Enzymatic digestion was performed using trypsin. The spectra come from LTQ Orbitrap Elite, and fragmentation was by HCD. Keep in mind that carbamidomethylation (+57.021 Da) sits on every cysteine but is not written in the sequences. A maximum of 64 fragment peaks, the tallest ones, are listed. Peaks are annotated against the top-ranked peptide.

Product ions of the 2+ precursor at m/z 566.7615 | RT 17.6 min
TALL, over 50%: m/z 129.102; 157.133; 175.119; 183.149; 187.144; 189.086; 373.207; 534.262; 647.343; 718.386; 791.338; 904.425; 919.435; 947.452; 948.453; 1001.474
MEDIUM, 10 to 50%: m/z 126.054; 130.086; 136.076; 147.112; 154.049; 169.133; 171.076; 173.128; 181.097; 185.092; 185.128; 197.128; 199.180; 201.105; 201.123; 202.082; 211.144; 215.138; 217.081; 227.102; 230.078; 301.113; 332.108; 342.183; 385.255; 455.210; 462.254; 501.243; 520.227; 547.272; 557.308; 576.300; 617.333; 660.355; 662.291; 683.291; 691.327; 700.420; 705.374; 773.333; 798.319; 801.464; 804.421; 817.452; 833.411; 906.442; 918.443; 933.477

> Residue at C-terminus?
K (lysine).

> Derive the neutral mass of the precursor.
The expression (m/z − 1.00728) × 2 evaluates to 1131.508 Da.

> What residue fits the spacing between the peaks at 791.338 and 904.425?
For a gap of 113.087, the match is leucine or isoleucine (L/I), with residue mass 113.084.

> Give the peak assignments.
y1-H2O (129.102), y1-NH3 (130.086), y1 (147.112), a2 (201.105), EDS internal (332.108), b3 (342.183), y3 (373.207), PIED internal (455.210), y9(2+) (501.243), y5 (547.272), y6 (662.291), y7-H2O (773.333), y7 (791.338), y8 (904.425), y9 (1001.474)

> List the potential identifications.
MPIEDSSPEK (prob. 99%)

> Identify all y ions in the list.
y1, y3, y5, y6, y7, y8 and y9.